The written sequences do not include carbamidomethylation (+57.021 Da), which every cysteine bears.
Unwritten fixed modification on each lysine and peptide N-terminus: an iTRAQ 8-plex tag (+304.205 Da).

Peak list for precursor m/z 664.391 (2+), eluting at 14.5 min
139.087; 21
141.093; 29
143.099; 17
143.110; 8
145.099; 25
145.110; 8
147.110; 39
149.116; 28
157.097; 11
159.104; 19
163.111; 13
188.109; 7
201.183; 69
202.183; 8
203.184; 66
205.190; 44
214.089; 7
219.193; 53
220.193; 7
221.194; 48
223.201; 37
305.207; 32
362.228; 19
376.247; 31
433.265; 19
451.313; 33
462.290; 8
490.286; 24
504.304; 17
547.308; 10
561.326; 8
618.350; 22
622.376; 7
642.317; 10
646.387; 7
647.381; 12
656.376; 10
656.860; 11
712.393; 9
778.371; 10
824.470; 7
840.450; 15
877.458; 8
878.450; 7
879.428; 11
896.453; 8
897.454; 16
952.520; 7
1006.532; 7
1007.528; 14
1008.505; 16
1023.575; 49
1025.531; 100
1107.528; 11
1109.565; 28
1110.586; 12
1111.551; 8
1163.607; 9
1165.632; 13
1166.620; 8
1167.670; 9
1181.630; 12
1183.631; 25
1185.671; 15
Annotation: 451.313 -> y1 | 305.207 -> intact tag | 376.247 -> b1 | 504.304 -> b2 | 877.458 -> b6 | 952.520 -> y6 | 622.376 -> y3 | 824.470 -> y5
Best match: AQTTGNK 90%
Modified residues: only the fixed ones
Chemical formula: C42[13C]14H98N16[15N]2O18
Calculated mass: 1326.7717 Da
Matched intensity: 11%
Observed mass: 1326.767 Da
Apparently also in the isolation window: GQGACTK (2+), giving 490.286 -> b2 | 547.308 -> b3 | 712.393 -> y3 | 778.371 -> b5 | 840.450 -> y5

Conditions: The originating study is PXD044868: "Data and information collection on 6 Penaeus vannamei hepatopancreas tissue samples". Sample: Penaeus vannamei. The sample: material: hepatopancreas; treatment: white spot syndrome virus infection; time: 12 h post infection. Digest: trypsin. The mass spectrometer used for acquisition was Q Exactive HF.